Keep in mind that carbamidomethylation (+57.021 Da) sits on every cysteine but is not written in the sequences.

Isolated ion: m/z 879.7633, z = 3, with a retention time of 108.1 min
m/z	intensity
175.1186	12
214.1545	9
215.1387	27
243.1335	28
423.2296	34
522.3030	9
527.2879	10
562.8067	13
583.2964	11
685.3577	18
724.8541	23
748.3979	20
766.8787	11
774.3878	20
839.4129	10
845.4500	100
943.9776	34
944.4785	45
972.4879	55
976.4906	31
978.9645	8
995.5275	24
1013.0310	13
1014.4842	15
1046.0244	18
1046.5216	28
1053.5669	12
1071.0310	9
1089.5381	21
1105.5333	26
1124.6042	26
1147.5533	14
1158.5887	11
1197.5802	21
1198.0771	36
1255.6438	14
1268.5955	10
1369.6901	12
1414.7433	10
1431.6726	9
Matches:
- SAEQLRPSLAAMNYEMPPELYAR, probability 99%
Chemical formula: C115H181N31O36S2; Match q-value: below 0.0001; Protein: Oxidoreductase, aldo/keto reductase family (SPO0643, Q5LVQ7); Residues: 271-293; Observed mass: 2636.268 Da; Residues the ladder does not order: S1-R6, P7-A10, P18-E19, L20-A22
Peak assignments:
| m/z | ion |
|---|---|
| 175.1186 | y1 |
| 215.1387 | internal EL-28 |
| 243.1335 | internal EL |
| 423.2296 | y7^2 |
| 522.3030 | y4 |
| 527.2879 | b10^2 |
| 562.8067 | b11^2 |
| 685.3577 | b6 |
| 748.3979 | y6 |
| 766.8787 | b14^2 |
| 845.4500 | y7 |
| 976.4906 | y8 |
| 1053.5669 | b10 |
| 1105.5333 | y9 |
| 1124.6042 | b11 |
| 1255.6438 | b12 |
| 1268.5955 | y10 |
| 1369.6901 | b13 |

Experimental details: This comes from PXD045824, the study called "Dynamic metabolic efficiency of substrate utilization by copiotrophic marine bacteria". Species in the dataset: Alteromonas macleodii and Ruegeria pomeroyi DSS-3. Sample details: strain: DSS-3; material: cells; medium: acetate. Proteins were cut into peptides with trypsin. Instrument for these spectra: Orbitrap Fusion.